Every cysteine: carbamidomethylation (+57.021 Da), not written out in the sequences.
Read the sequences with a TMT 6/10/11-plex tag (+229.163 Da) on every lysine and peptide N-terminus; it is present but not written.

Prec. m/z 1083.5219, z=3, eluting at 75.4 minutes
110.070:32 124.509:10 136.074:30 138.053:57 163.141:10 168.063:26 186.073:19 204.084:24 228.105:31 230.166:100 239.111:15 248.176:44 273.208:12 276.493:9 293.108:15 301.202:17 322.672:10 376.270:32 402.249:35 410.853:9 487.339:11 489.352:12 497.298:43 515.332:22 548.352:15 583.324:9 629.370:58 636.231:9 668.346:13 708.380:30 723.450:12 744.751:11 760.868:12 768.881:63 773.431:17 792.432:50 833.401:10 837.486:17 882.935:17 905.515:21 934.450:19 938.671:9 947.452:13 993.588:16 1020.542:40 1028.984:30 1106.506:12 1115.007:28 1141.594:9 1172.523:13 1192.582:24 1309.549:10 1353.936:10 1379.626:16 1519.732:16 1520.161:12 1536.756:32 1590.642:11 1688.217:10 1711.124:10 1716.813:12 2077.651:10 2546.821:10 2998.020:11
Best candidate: ATLNYLN(deam)GDYEVEPGCGGDRNAYLK
Match confidence: confident, 99%
Modified residues: deamidation on N7
Formula: C136[13C]8H220N34[15N]2O47S
Monoisotopic mass: 3247.5861 Da
Precursor error: -13.0 ppm
Share of listed intensity explained: 58%
Protein: Adenylate cyclase type 5 (Adcy5, P84309)
Residues: 610-634
Organism: Mus musculus
Precursor neutral mass: 3247.544 Da
Interpreted peaks: 230.166 tag ion, 768.881 y12^2, 629.370 b4, 792.432 b5, 497.298 y6^2, 1020.542 b7, 402.249 b2, 376.270 y1, 1536.756 y12, 136.074 immonium Y, 1028.984 y16^2, 1115.007 y18^2, 1192.582 b9, 515.332 b3, 905.515 b6, 301.202 b1, 837.486 y5, 882.935 y14^2, 1519.732 y12-NH3, 993.588 y6, 293.108 int YE, 1172.523 y19^2, 947.452 y15^2, 723.450 y4, 273.208 a1, 489.352 y2, 487.339 a3, 833.401 y13^2, 583.324 y8^2

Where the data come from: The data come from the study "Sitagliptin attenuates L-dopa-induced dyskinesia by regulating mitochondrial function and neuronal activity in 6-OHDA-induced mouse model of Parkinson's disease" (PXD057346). Sample organism: Mus musculus. Sample details: run type: fraction series; material: striatum; mixed conditions: vehicle + L-dopa and sitagliptin + L-dopa; fraction: fraction 01. Peptides were generated by digestion with trypsin. The instrument was Orbitrap Exploris 240, and the fragmentation method was HCD.